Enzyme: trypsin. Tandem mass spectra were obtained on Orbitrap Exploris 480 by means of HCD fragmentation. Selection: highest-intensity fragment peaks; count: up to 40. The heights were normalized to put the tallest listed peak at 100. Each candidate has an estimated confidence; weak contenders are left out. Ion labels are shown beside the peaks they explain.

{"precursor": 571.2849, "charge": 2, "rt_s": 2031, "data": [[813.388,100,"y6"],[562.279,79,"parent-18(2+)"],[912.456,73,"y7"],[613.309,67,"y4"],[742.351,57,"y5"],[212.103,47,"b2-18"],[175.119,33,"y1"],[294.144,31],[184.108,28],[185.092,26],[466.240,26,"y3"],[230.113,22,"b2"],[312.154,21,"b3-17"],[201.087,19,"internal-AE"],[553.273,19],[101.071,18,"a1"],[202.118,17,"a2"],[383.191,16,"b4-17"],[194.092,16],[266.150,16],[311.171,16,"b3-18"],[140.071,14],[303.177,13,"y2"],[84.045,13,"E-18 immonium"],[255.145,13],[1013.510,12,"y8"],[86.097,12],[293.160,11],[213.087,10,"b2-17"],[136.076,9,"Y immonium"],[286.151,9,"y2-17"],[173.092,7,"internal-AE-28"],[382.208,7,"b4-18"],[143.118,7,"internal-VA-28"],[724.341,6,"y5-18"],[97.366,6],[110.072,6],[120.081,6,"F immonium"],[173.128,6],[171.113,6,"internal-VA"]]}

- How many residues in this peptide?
  Its length is 9 residues.

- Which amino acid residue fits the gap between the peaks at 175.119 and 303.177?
  Between the peaks lies a gap of 128.058, matching glutamine (Q), for which the residue mass is 128.059.

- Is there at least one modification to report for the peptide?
  The answer is no.

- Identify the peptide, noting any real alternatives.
  QTVAEFYQR - 99%